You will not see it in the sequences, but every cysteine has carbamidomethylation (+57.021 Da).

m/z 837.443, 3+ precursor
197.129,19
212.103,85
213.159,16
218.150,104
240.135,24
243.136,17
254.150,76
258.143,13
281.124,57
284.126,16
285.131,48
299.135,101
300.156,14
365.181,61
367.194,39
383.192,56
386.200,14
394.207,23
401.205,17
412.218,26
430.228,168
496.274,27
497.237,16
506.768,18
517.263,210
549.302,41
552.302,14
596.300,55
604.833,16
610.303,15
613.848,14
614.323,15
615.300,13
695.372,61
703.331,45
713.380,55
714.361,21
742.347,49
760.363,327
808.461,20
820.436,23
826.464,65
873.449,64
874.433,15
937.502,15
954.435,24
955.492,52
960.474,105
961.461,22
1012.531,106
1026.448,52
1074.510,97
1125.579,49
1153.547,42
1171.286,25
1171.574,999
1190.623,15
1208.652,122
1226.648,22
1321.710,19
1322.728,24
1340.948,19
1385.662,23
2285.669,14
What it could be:
  EKQEVVIEGLTIPNSIGWSPDAK: 0.99
Mods: none
Chemical formula: C112H180N28O37
Calculated monoisotopic mass: 2509.3064 Da
Share of listed intensity explained: 81%
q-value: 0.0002
Protein: SMP-30/Gluconolactonase/LRE-like region domain-containing protein (BJF96_g8907, A0A2J8BSL2)
Position in protein: 150-172
Measured neutral mass: 2509.307 Da
Order not shown by the fragments: E1-K2, E4-V5, L10-T11, P20-D21, A22-K23
Fragment annotation: 1171.574 = y11; 760.363 = y7; 517.263 = y5; 430.228 = y4; 1208.652 = b11-18; 1012.531 = b9; 960.474 = y9; 218.150 = y2; 299.135 = int. PNS; 1074.510 = y10; 212.103 = int. PN; 826.464 = b7; 873.449 = y8; 695.372 = b6-18; 281.124 = int. PNS-18; 596.300 = b5-18; 713.380 = b6; 955.492 = b8; 742.347 = y7-18; 703.331 = y6; 1153.547 = y11-18; 412.218 = y4-18; 240.135 = b2-18; 1322.728 = b12-17; 1226.648 = b11; 808.461 = b7-18; 1321.710 = b12-18; 506.768 = b9^2; 604.833 = b11-18^2; 497.237 = b4-18; 213.159 = int. VI; 284.126 = int. PDA; 614.323 = b5; 937.502 = b8-18; 300.156 = int. IEG; 386.200 = b3; 258.143 = b2

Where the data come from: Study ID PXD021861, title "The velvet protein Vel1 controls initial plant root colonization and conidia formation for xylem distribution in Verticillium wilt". Source organism: Verticillium dahliae JR2. Sample conditions: strain: JR2; material: mycelium; medium: potato dextrose medium; time: 72 h growth; extract: GFP-Trap affinity pull-down. The digestion used trypsin. These spectra were measured on Q Exactive HF. Charge deconvolution was applied to those fragments whose charge was readable.